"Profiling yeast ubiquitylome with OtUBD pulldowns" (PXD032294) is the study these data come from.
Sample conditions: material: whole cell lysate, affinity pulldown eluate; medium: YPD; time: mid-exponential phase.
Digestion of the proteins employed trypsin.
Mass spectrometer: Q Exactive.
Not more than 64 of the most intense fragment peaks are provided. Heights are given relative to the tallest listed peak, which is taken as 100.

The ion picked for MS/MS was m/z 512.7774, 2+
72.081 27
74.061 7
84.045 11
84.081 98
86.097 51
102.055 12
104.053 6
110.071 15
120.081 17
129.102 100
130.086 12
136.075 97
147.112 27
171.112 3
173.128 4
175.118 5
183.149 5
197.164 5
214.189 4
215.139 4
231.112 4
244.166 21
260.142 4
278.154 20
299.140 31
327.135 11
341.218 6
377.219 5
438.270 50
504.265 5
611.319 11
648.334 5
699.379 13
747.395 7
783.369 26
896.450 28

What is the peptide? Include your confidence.
KLGDSFVMK
Probability: 0.99
Lower-ranked matches: none

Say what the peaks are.
  72.081 immonium V
  84.081 immonium K-NH3
  86.097 immonium L/I
  104.053 immonium M
  120.081 immonium F
  129.102 y1-H2O
  130.086 y1-NH3
  147.112 y1
  214.189 a2
  260.142 y2-H2O
  278.154 y2
  377.219 y3
  504.265 parent-NH3 2+
  611.319 y5
  648.334 b6
  747.395 b7
  783.369 y7
  896.450 y8

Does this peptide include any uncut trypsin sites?
1 missed: after K1.

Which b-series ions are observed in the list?
b6 and b7.